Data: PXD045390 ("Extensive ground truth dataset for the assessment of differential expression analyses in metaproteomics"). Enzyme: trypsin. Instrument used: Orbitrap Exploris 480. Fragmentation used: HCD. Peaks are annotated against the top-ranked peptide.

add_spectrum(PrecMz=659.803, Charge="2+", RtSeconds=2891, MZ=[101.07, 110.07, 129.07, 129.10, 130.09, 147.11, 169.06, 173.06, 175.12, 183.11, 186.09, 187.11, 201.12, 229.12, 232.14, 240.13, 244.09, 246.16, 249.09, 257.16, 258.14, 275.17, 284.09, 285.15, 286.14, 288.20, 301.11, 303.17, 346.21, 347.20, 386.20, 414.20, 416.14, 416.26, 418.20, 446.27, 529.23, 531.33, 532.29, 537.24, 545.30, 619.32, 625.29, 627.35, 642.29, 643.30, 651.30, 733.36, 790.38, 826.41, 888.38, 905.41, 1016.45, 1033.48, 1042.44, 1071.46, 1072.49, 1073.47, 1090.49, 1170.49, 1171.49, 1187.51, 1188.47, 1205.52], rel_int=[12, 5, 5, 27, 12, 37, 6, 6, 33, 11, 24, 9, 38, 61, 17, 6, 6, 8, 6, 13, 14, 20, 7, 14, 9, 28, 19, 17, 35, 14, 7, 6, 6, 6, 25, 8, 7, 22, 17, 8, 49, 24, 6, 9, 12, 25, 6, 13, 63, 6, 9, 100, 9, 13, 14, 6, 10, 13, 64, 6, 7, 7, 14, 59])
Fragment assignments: 147.11 is y(1) | 275.17 is y(2) | 346.21 is y(3) | 532.29 is y(4) | 619.32 is y(5) | 733.36 is y(6) | 790.38 is y(7) | 905.41 is y(8) | 1033.48 is y(9) | 1090.49 is y(10) | 1205.52 is y(11) | 229.12 is b(2) | 286.14 is b(3) | 414.20 is b(4) | 529.23 is b(5) | 129.10 is y(1)-H2O | 130.09 is y(1)-NH3 | 257.16 is y(2)-H2O | 888.38 is y(8)-NH3 | 1016.45 is y(9)-NH3 | 1073.47 is y(10)-NH3 | 537.24 is y(10)-NH3++ | 1187.51 is y(11)-H2O | 201.12 is a(2) | 258.14 is a(3) | 386.20 is a(4) | 173.06 is internal DG | 186.09 is internal GQ | 244.09 is internal QD | 301.11 is internal DGQ | 416.14 is internal DGQD | 101.07 is immonium Q
Candidates:
- IDGQDGNSWAQK | almost certain
Modifications: none
Intensity explained: 64%
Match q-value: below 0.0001
Precursor neutral mass: 1317.591 Da